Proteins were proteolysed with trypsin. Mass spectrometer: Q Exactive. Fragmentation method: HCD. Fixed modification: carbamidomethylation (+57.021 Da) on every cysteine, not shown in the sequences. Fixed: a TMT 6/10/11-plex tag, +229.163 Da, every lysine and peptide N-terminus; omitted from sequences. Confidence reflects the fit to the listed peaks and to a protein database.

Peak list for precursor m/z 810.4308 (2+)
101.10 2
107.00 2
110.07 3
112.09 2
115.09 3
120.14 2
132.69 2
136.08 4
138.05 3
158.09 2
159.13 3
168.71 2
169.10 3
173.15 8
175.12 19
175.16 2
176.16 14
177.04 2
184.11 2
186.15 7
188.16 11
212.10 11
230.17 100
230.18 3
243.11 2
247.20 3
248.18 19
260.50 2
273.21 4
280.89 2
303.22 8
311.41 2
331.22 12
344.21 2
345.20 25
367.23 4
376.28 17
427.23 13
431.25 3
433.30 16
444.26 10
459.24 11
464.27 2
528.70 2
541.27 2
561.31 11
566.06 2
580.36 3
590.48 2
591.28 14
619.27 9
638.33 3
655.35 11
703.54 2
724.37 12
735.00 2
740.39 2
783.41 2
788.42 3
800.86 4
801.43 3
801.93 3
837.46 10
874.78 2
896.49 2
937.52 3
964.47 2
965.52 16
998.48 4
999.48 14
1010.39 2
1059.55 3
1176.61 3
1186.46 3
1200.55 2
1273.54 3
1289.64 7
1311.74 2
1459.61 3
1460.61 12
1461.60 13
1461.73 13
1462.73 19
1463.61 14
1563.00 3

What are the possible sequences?
TTEYLQPNPATR
ID confidence: confident

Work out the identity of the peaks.
112.09 immonium R-NH3 | 136.08 immonium Y | 158.09 y(1)-NH3 | 175.12 y(1) | 230.17 whole tag | 303.22 a(1) | 331.22 b(1) | 427.23 y(4)-NH3 | 444.26 y(4) | 541.27 y(5)-NH3 | 561.31 b(3) | 638.33 y(6)-NH3 | 655.35 y(6) | 724.37 b(4) | 783.41 y(7) | 801.43 precursor-H2O^2+ | 801.93 precursor-NH3^2+ | 837.46 b(5) | 896.49 y(8) | 937.52 a(6) | 965.52 b(6) | 1059.55 y(9) | 1176.61 b(8) | 1289.64 y(11)